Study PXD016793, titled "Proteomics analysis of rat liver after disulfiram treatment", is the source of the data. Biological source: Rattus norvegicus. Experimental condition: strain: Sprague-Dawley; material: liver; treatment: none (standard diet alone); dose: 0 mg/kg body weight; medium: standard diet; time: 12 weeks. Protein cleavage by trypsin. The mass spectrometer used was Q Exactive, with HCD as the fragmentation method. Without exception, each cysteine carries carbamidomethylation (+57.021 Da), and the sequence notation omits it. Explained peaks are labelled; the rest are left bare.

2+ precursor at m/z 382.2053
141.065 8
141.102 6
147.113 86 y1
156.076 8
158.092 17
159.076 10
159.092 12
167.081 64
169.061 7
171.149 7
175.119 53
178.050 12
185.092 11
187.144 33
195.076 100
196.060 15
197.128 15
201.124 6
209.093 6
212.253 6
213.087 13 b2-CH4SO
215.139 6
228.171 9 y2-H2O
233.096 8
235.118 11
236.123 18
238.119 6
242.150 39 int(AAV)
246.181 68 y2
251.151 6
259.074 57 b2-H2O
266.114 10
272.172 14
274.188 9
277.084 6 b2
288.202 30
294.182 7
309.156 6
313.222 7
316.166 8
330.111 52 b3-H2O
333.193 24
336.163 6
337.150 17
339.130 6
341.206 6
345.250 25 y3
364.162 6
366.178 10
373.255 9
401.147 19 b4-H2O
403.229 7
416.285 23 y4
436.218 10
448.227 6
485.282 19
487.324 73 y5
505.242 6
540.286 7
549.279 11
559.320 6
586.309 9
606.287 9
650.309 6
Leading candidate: EM(ox)AAVVK
Estimated confidence: 99%
Runners-up: none
Calculated mass: 762.3946 Da; Explained intensity: 39%; Source protein: Aspartate aminotransferase, mitochondrial (Got2, P00507); Taxon: Rattus norvegicus; Precursor neutral mass: 762.396 Da; Residues the ladder does not order: E1-M2